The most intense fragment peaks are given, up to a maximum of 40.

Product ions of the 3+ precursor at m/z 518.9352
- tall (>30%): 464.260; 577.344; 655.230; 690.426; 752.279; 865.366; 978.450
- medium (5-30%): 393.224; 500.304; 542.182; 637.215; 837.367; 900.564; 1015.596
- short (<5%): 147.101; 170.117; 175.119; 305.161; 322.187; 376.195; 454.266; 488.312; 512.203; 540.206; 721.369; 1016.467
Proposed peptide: [Acetyl]-ASSDHDPLLLAAFR [0.99]
Modified residues: acetylation on the N-terminus
Error: -0.0 ppm
Explained intensity: 94%
Bonds covered: 10 of 13
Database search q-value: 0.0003
Source protein: TOG domain-containing protein (LOC112274808, A0A2K1IMT6)
Location: 2-15
Species: Physcomitrium patens
Measured neutral mass: 1553.784 Da
Interpreted peaks: y1 = 175.12 | y2 = 322.19 | y3 = 393.22 | y4 = 464.26 | y5 = 577.34 | y6 = 690.43 | y8 = 900.56 | y9 = 1015.60 | y13^2 = 721.37 | b5 = 540.21 | b6 = 655.23 | b7 = 752.28 | b8 = 865.37 | b9 = 978.45 | y2-NH3 = 305.16 | y3-NH3 = 376.20 | b6-H2O = 637.22 | a8 = 837.37

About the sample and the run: Sample species: Physcomitrium patens. Enzyme used for proteolysis: trypsin. Acquisition instrument: LTQ Orbitrap Velos.